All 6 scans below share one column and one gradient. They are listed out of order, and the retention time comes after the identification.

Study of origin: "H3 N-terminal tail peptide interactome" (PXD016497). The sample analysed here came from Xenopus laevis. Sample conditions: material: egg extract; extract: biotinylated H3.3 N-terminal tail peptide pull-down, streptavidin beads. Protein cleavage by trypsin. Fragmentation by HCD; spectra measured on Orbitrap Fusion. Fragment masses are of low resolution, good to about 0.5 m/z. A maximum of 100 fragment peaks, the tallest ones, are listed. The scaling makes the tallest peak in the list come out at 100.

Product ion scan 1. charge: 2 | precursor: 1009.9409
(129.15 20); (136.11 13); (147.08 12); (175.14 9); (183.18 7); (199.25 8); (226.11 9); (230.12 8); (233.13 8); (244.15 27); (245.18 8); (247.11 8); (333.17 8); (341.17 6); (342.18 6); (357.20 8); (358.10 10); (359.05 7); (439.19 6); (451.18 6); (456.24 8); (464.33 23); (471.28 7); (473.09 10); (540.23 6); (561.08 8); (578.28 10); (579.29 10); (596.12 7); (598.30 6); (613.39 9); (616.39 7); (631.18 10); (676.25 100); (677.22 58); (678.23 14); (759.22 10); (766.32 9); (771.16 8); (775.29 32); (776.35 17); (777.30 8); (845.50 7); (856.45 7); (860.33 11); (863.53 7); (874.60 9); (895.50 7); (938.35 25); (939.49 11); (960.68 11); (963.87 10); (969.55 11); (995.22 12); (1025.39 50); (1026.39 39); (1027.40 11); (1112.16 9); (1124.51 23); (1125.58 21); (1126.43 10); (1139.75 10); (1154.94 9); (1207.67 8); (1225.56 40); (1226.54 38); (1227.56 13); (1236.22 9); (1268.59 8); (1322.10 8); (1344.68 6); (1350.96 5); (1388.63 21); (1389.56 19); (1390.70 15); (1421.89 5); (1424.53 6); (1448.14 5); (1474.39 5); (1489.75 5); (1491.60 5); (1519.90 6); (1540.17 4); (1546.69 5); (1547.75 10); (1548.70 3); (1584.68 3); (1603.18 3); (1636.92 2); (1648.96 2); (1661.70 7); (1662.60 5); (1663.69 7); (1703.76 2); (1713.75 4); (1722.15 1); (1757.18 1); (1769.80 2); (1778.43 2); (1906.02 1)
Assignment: DNQDGTYTVSYVPDMTGR
ID confidence: 99%
Identified fragments: imm Y 136.11 | y1 175.14 | b2 230.12 | y3 333.17 | b3-NH3 341.17 | b3 358.10 | b4-NH3 456.24 | y4 464.33 | b4 473.09 | y11++ 613.39 | b6 631.18 | y6 676.25 | y6 iso1 677.22 | a7 766.32 | y7 775.29 | y7 iso1 776.35 | y8 938.35 | y8 iso1 939.49 | y9 1025.39 | y9 iso1 1026.39 | y10 1124.51 | y10 iso1 1125.58 | y11 1225.56 | y11 iso1 1226.54 | y12 1388.63 | y12 iso1 1389.56 | y13 1489.75 | y14 1546.69 | y15 1661.70 | y15 iso1 1662.60 | b16-H2O 1769.80
Elution time: 67.3 minutes

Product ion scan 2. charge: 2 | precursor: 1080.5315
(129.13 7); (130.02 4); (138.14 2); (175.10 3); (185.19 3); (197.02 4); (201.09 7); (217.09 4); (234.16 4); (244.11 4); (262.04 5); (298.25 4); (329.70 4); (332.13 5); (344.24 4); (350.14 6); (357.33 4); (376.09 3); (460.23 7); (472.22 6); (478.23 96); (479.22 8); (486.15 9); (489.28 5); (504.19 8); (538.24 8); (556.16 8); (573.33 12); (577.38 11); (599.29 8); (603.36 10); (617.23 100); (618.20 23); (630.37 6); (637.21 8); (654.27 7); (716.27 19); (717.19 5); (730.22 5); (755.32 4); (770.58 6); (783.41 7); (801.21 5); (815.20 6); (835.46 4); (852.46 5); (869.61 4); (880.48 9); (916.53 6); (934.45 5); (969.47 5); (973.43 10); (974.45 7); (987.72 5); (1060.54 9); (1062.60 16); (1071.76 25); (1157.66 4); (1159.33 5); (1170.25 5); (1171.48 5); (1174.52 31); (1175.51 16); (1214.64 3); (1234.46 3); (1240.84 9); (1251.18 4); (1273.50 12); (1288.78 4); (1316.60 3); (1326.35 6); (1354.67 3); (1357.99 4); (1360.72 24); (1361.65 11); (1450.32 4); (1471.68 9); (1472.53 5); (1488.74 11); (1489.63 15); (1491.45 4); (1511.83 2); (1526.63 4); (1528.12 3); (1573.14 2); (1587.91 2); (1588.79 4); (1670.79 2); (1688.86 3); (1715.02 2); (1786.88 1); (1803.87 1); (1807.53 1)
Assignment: QLDDTVQSVNSGTVVPSGNSR
ID confidence: 99%
Identified fragments: y1 175.10 | y2-H2O 244.11 | y2 262.04 | y3 376.09 | b4 472.22 | y10-H2O++ 478.23 | b5-NH3 556.16 | b5 573.33 | y6-H2O 599.29 | y6 617.23 | y6 iso1 618.20 | b6-H2O 654.27 | y7 716.27 | y7 iso1 717.19 | b7-NH3 783.41 | y9 916.53 | b9-NH3 969.47 | y10 973.43 | y10 iso1 974.45 | y11 1060.54 | prec-H2O++ 1071.76 | y12 1174.52 | y12 iso1 1175.51 | y13 1273.50 | y14 1360.72 | y14 iso1 1361.65 | y15-NH3 1471.68 | y15-NH3 iso1 1472.53 | y15 1488.74 | b15-NH3 1526.63 | y16 1587.91 | y17-H2O 1670.79 | y17 1688.86 | y18-NH3 1786.88 | y18 1803.87
Elution time: 44.7 minutes

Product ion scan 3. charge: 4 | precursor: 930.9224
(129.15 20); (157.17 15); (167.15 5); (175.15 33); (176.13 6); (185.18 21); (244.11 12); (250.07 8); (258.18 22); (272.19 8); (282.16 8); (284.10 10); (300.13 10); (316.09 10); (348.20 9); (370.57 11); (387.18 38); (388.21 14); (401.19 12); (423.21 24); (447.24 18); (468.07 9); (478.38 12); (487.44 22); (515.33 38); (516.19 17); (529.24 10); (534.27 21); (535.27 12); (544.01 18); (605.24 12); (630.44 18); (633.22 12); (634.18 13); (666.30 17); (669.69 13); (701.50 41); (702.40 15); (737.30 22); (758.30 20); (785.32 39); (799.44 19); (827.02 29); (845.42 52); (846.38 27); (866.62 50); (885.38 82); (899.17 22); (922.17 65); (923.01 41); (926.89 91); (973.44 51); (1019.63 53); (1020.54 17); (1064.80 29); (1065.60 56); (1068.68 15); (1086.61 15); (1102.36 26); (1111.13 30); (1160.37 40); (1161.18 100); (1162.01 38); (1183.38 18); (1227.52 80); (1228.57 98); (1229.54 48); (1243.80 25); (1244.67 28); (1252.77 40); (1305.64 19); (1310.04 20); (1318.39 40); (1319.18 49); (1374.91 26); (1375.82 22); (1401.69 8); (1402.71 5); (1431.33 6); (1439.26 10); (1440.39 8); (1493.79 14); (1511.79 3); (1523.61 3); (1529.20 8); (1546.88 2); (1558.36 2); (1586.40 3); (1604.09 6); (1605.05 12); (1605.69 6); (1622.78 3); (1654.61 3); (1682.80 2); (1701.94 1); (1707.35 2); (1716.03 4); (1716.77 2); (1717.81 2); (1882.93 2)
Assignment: LASEQHAEEEEDFAEERYGVPSMIQSQDKPDR
ID confidence: 99%
Identified fragments: a2 or y1-H2O 157.17 | b2-H2O 167.15 | y1 175.15 | b2 185.18 | a3 244.11 | y4++ 258.18 | y3 387.18 | b4 401.19 | y7++ 423.21 | y8++ 487.44 | y4 515.33 | y4 iso1 516.19 | b5 529.24 | y9++ 544.01 | y5 630.44 | b6 666.30 | y17+++ 669.69 | y12++ 701.50 | b7 737.30 | y6 or b13++ 758.30 | y20+++ 785.32 | y7 845.42 | y7 iso1 846.38 | y22+++ or b8 866.62 | y8 973.44 | y27+++ 1064.80 | y9 1086.61 | b19++ 1111.13 | b20++ 1160.37 | b22-H2O++ 1243.80 | b22++ 1252.77 | b23++ 1318.39 | b24++ 1374.91 | y12 1401.69 | y12 iso1 1402.71 | b28++ 1604.09
Elution time: 46.2 minutes

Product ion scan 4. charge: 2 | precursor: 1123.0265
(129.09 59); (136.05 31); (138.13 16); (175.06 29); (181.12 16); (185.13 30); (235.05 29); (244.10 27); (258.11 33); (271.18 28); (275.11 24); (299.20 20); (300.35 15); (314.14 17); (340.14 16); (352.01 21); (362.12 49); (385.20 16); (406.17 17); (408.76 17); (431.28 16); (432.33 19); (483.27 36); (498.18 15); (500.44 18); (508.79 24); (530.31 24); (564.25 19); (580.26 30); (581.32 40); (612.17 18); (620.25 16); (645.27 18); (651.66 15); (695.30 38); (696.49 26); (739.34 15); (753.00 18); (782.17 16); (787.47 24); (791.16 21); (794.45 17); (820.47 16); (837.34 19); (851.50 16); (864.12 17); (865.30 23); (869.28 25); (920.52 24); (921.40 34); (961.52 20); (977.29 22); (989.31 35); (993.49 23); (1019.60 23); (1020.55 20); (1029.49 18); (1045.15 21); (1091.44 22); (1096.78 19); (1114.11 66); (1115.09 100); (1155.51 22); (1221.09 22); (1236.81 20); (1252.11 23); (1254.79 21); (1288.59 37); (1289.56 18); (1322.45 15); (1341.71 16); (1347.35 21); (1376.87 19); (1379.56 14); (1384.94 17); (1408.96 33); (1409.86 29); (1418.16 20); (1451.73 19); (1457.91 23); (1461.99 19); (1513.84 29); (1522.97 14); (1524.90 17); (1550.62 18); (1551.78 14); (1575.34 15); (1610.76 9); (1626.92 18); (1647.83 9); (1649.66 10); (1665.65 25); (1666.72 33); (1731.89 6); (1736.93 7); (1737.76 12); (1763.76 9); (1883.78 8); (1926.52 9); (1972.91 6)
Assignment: NRPDEFTELGEYVDAFSQK
ID confidence: 99%
Identified fragments: y1-H2O 129.09 | imm Y 136.05 | y2-NH3 258.11 | b2 271.18 | y2 275.11 | a3 340.14 | y3 362.12 | b4 483.27 | y5 580.26 | b5 612.17 | y6 695.30 | y7 794.45 | b8 989.31 | prec-H2O++ 1114.11 | b11 1288.59 | b11 iso1 1289.56 | b12 1451.73 | b13 1550.62 | b13 iso1 1551.78 | b14 1665.65 | b15 1736.93 | b16 1883.78
Elution time: 80.7 minutes

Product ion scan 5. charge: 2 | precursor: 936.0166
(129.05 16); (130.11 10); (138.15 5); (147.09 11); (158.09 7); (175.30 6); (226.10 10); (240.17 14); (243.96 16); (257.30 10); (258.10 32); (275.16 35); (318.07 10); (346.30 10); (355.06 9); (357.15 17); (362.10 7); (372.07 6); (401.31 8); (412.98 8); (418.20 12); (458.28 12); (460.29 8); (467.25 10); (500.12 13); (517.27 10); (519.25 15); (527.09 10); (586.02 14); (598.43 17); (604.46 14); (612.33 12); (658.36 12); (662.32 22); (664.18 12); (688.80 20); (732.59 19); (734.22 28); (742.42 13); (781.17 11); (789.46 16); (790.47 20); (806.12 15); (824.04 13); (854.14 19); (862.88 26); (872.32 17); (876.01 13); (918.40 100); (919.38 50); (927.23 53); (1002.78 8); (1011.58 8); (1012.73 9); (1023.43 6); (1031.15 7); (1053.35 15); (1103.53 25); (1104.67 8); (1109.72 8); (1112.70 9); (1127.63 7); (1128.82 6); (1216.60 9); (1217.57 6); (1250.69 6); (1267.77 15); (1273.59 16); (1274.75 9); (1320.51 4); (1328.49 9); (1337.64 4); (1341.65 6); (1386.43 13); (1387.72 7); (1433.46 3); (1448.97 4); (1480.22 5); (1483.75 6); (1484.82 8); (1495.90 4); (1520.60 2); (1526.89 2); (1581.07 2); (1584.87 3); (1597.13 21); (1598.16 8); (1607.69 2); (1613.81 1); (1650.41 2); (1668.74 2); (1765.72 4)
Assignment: KLNELGLKDGAQSEIQK
ID confidence: 99%
Identified fragments: y1 147.09 | y2-H2O 257.30 | y2-NH3 258.10 | y2 275.16 | b4-H2O 467.25 | y4 517.27 | b5 598.43 | y5 604.46 | y6 732.59 | b14++ 742.42 | y16++ 872.32 | prec-H2O++ 927.23 | b9 1011.58 | y10 1103.53 | y10 iso1 1104.67 | y11 1216.60 | y11 iso1 1217.57 | b12-NH3 1250.69 | b12 1267.77 | y12 1273.59 | y12 iso1 1274.75 | b13-NH3 1337.64 | b14 1483.75 | b15 1597.13 | b15 iso1 1598.16
Elution time: 15.4 minutes

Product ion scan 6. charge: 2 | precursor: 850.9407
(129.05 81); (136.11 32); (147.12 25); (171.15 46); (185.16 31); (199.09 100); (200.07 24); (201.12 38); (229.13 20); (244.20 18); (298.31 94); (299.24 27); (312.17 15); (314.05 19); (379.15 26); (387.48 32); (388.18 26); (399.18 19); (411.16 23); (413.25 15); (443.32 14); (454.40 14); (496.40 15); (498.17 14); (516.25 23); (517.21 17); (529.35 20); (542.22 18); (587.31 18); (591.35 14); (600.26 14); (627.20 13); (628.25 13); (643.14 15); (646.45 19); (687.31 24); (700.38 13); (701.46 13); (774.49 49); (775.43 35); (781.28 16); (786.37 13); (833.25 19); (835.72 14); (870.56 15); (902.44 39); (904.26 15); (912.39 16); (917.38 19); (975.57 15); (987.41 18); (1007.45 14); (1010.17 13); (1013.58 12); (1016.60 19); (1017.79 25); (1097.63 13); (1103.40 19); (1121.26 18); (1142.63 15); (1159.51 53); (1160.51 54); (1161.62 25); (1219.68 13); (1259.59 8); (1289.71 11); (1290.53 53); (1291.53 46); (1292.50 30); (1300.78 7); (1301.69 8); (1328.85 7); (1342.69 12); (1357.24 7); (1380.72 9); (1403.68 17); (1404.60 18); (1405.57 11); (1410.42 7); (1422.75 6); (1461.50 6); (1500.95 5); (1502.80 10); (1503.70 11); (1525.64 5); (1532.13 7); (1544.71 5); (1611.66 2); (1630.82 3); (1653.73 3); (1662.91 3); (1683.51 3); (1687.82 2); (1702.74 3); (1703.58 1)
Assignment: VVVLMGSISDLAHCEK
ID confidence: 99%
Identified fragments: y1-H2O 129.05 | y1 147.12 | a2 171.15 | b2 199.09 | b3 298.31 | y3 379.15 | b4 411.16 | y4-H2O 498.17 | y4 516.25 | b5 542.22 | y5 587.31 | y6 700.38 | y8 902.44 | y11 1159.51 | y12 1290.53 | y12 iso1 1291.53 | y13 1403.68 | y13 iso1 1404.60 | y14 1502.80 | y14 iso1 1503.70
Elution time: 66.8 minutes